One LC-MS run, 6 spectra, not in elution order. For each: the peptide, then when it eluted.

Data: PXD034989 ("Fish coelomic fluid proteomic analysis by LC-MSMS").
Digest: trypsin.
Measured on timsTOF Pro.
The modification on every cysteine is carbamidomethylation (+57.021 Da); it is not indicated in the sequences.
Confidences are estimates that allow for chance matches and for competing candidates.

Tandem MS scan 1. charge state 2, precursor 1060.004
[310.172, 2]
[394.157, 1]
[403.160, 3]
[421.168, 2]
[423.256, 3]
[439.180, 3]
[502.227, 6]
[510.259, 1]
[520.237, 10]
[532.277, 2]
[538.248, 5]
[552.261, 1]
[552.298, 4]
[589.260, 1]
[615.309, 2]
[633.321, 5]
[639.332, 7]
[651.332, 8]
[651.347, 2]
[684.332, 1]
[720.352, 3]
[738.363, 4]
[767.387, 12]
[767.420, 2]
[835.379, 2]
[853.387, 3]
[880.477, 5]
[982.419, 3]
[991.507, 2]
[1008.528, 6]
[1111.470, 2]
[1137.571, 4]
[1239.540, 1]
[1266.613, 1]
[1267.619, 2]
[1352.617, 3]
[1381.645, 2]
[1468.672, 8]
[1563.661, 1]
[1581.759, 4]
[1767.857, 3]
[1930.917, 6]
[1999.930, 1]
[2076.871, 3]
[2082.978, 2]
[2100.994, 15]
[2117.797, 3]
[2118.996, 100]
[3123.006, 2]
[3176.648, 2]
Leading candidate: TSYSVLSDEEQIQSEIYK
Estimated confidence: 99%
Peak annotations:
y2 310.172
y3 423.256
y4 552.298
y5 639.332
y6 767.387
y7 880.477
y8 1008.528
y9 1137.571
y10 1266.613
y11 1381.645
y12 1468.672
y13 1581.759
y15 1767.857
y16 1930.917
b4 439.180
b5 538.248
b6 651.332
b7 738.363
b8 853.387
b9 982.419
b10 1111.470
b11 1239.540
b12 1352.617
y8-NH3 991.507
y17-H2O 1999.930
b4-H2O 421.168
b5-H2O 520.237
b6-H2O 633.321
b7-H2O 720.352
b8-H2O 835.379
parent 2118.996
RT: 73.9 min

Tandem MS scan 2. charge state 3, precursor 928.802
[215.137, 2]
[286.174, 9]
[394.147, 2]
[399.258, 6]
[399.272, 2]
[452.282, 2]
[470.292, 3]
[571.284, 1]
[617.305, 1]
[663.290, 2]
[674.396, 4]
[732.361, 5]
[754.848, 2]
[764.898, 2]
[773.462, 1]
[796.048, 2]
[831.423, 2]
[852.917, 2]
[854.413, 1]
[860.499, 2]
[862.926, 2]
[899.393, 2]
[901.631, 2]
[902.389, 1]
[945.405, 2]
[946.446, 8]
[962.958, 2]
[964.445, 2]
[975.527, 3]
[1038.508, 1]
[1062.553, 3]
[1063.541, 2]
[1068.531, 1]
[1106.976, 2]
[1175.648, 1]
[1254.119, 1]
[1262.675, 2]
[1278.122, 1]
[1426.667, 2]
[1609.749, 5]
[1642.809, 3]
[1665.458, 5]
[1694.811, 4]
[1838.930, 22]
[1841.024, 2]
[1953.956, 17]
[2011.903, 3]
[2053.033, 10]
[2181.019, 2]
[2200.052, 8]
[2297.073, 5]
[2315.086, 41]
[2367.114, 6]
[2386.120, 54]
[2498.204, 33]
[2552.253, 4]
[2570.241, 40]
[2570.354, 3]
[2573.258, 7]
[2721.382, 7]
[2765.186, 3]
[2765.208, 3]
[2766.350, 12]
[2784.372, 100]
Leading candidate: TLALADM[Oxidation]VDPVDHQSLSDSVSWLIR
Estimated confidence: 99%
Peak annotations:
y5 674.396
y6 773.462
y7 860.499
y8 975.527
y9 1062.553
y10 1175.648
y11 1262.675
y14 1642.809
y16 1838.930
y17 1953.956
y18 2053.033
y19 2200.052
y20 2315.086
y21 2386.120
y23 2570.241
b2 215.137
b3 286.174
b4 399.258
b5 470.292
b7 732.361
b8 831.423
b9 946.446
b15 1609.749
b18²⁺ 962.958
b19 2011.903
y15-NH3²⁺ 862.926
y20-H2O 2297.073
y23-H2O 2552.253
b5-H2O 452.282
b16-H2O²⁺ 852.917
b21-NH3 2181.019
b22-NH3 2367.114
parent 2784.372
RT: 88.3 min

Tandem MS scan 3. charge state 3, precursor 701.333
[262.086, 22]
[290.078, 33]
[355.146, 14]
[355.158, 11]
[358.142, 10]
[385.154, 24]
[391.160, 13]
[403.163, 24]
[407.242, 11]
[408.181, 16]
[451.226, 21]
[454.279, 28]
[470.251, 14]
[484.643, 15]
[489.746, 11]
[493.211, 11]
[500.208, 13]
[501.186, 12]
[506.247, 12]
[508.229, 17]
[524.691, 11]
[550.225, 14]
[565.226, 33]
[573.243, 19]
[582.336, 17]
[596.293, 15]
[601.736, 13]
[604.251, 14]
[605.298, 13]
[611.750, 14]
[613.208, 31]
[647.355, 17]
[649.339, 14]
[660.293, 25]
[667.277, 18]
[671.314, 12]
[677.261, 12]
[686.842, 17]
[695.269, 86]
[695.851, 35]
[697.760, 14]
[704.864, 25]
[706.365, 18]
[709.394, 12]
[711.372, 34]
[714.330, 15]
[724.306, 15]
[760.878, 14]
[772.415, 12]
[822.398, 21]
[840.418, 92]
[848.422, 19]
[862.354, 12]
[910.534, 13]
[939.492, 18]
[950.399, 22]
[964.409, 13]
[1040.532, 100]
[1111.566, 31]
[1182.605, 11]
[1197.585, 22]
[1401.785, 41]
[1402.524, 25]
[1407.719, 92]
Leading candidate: CEIYEPQAATVEEQVHAK
Estimated confidence: 99%
Peak annotations:
y4 454.279
y5 582.336
y6 711.372
y7 840.418
y8 939.492
y8²⁺ 470.251
y9 1040.532
y10 1111.566
y11 1182.605
y13 1407.719
b2 290.078
b3 403.163
b5 695.269
y7-H2O 822.398
y13-NH3²⁺ 695.851
b3-H2O 385.154
b5-H2O 677.261
a2 262.086
a5 667.277
internal-EPQ 355.158
RT: 46.3 min

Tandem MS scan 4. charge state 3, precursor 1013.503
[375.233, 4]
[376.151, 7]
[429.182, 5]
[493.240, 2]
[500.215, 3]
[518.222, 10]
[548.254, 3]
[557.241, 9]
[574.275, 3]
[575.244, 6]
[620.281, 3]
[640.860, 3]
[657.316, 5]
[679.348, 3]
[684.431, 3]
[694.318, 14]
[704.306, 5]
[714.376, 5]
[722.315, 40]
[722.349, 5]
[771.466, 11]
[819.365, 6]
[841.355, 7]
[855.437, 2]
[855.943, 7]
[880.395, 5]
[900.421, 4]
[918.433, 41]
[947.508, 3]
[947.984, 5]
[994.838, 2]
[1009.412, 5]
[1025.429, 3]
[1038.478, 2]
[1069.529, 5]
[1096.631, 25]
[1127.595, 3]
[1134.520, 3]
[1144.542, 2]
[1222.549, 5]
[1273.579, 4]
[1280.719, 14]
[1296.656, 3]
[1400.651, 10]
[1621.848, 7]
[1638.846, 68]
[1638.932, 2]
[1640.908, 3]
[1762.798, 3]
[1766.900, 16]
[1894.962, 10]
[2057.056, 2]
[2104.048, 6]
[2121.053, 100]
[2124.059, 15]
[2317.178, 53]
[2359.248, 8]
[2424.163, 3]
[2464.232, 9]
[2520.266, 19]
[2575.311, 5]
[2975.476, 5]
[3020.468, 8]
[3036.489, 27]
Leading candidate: EVM[Oxidation]AAGFPVPEGAGAPNM[Oxidation]PSPDISPLVTVR
Estimated confidence: 99%
Peak annotations:
y3 375.233
y6 684.431
y7 771.466
y10 1096.631
y12 1280.719
y12²⁺ 640.860
y13²⁺ 714.376
y15 1638.846
y16²⁺ 855.437
y17 1766.900
y19 1894.962
y19²⁺ 947.984
y21 2121.053
y23 2317.178
y24 2464.232
y26²⁺ 1296.656
b3 376.151
b5 518.222
b6 575.244
b7 722.315
b8 819.365
b9 918.433
b11 1144.542
b15 1400.651
y21-CH4SO 2057.056
y21-NH3 2104.048
b4-H2O 429.182
b5-H2O 500.215
b6-H2O 557.241
b7-H2O 704.306
b9-H2O 900.421
a7 694.318
RT: 82.5 min

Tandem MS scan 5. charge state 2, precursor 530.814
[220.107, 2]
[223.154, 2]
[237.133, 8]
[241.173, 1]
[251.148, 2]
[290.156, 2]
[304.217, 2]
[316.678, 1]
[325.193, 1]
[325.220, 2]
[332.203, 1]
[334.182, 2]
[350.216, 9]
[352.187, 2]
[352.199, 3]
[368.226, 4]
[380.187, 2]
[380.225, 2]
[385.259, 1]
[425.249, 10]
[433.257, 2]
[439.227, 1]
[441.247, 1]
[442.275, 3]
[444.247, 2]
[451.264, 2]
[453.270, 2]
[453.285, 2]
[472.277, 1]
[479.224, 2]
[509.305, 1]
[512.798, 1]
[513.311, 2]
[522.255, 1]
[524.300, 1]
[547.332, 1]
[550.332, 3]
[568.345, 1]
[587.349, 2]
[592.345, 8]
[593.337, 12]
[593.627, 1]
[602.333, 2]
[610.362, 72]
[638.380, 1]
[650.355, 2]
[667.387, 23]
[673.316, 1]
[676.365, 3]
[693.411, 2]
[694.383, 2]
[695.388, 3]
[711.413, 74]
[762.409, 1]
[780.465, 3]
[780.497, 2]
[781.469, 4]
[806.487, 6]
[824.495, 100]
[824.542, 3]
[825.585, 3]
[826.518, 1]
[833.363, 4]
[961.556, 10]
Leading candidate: VHLTPAGPLR
Estimated confidence: 99%
Peak annotations:
y3 385.259
y4 442.275
y5 513.311
y6 610.362
y7 711.413
y8 824.495
y9 961.556
b2 237.133
b3 350.216
b4 451.264
b7 676.365
y3-NH3 368.226
y4-NH3 425.249
y6-NH3 593.337
y7-NH3 694.383
y8-H2O 806.487
y9-H2O²⁺ 472.277
b3-H2O 332.203
b4-H2O 433.257
internal-HL-CO 223.154
internal-HL 251.148
internal-HLT-H2O 334.182
internal-HLT 352.199
RT: 27.5 min

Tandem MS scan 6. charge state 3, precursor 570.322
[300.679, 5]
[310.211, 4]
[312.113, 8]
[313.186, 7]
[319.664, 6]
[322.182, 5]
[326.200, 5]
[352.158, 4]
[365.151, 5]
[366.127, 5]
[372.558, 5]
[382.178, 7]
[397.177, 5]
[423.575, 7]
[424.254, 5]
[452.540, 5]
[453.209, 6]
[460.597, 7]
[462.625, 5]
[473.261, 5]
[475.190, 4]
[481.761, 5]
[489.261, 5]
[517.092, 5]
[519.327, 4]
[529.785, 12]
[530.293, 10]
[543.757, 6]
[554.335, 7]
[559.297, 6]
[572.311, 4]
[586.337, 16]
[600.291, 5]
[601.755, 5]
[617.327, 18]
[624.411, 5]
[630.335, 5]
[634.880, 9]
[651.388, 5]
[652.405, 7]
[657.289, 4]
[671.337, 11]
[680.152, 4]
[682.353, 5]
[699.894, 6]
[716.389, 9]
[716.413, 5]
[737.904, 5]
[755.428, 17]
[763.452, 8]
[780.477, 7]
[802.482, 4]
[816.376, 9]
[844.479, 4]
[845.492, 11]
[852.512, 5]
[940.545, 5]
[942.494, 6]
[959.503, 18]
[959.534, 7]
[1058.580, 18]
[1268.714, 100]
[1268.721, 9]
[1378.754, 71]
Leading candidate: AQIQPLVDKVQAEAAK
Estimated confidence: 99%
Peak annotations:
y5 489.261
y6 617.327
y7 716.389
y8 844.479
y9 959.503
y10 1058.580
y10²⁺ 529.785
y11²⁺ 586.337
y12 1268.721
y14²⁺ 755.428
b3 313.186
b6 651.388
y6-NH3 600.291
y9-NH3 942.494
y13-H2O 1378.754
b14-NH3²⁺ 737.904
internal-PLV 310.211
RT: 46.0 min